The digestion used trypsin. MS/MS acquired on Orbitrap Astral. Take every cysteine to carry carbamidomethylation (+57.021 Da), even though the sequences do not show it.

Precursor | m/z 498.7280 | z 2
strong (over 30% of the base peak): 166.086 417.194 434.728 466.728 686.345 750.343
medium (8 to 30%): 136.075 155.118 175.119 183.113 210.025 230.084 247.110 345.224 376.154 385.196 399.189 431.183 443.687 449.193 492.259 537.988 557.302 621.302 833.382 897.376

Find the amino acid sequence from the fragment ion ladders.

The precursor appears at m/z 498.7280 with charge 2+; its neutral mass is 995.441 Da.

y ladder (C-terminus first), start = water + proton (19.018):
y1 175.119: +156.101 = R
y3 345.224: +170.105 = a gap that may be A + V, or G + L/I (this step gives no order)
y4 492.259: +147.035 = M(+15.99)
y5 621.302: +129.043 = E
y6 750.343: +129.041 = E
y7 897.376: +147.033 = M(+15.99)
MH+ exceeds the last y ion by 99.07, corresponding to V

b series from the N-terminal end, starting value H+ (1.007):
b2 247.110: +246.103 = a gap that may be M(+15.99) + V (this step gives no order)
b3 376.154: +129.044 = E

That gives VM[Oxidation]EEM[Oxidation]{170.105}R; these steps do not settle the rest.

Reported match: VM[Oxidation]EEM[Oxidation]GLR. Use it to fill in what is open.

170.105 = GL (calculated 170.106)
Total: 995.442 Da calculated, 995.441 Da from the precursor.

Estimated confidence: 0.99
Fragment matches: 175.119 y1; 183.113 b2-64; 247.110 b2; 345.224 y3; 376.154 b3; 417.194 y7-64(2+); 449.193 y7(2+); 466.728 precursor-64(2+); 492.259 y4; 557.302 y5-64; 621.302 y5; 686.345 y6-64; 750.343 y6; 833.382 y7-64; 897.376 y7